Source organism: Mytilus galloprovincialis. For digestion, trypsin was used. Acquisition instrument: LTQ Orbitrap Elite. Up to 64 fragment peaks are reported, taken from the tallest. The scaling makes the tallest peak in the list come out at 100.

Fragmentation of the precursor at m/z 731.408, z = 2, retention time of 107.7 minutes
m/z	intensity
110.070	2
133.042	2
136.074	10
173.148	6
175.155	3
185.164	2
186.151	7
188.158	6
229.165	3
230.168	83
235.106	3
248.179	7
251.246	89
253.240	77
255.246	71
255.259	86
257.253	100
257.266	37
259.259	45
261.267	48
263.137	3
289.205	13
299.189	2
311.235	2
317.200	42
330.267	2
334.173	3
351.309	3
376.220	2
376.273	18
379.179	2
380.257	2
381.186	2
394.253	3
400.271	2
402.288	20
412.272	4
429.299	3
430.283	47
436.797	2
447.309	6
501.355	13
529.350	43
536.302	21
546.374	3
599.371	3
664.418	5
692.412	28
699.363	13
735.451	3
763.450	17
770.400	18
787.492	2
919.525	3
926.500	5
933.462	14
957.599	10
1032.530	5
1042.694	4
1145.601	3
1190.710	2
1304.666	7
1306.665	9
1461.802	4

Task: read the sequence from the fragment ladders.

The neutral mass calculated from the precursor m/z 731.408 and charge 2+ is 1460.801 Da.

y ions, from the C-terminus, starting at water plus a proton (19.018):
y1 376.273: +357.255 = K(+229.16)
y2 536.302: +160.029 = C(+57.02)
y3 699.363: +163.061 = Y
y4 770.400: +71.037 = A
y5 933.462: +163.062 = Y
y6 1032.530: +99.068 = V
The whole peptide (MH+) lies 429.28 above the last y ion, matching a gap that could be L/I + S, or T + V, after taking off the terminal +229.16

b ladder as read from the N-terminus, with a proton (1.007) as the base:
b1 317.200: +316.193 = S with the terminal +229.16
b2 430.283: +113.083 = L/I
b3 529.350: +99.067 = V
b4 692.412: +163.062 = Y
b5 763.450: +71.038 = A
Mass difference, last b ion to MH+ minus H2O: 680.35 = an open gap

With a calculated mass of 1460.810 Da, [+229.1629]-SLVYAYC[+57.0215]K[+229.1629] is the matched peptide. Telling L from I takes more than these masses.

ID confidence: high
Matched peaks: whole tag at 230.17, b(2)+ at 430.28, b(3)+ at 529.35, b(1)+ at 317.20, b(4)+ at 692.41, y(2)+ at 536.30, a(2)+ at 402.29, y(1)+ at 376.27, y(4)+ at 770.40, b(5)+ at 763.45, y(5)+ at 933.46, a(3)+ at 501.36, y(3)+ at 699.36, a(1)+ at 289.21, imm. Y at 136.07, a(4)+ at 664.42, y(6)+ at 1032.53, b(2)-H2O+ at 412.27, precursor+ at 1461.80, a(5)+ at 735.45, internal-VYA at 334.17, imm. C(cam) at 133.04, internal-LVY at 376.22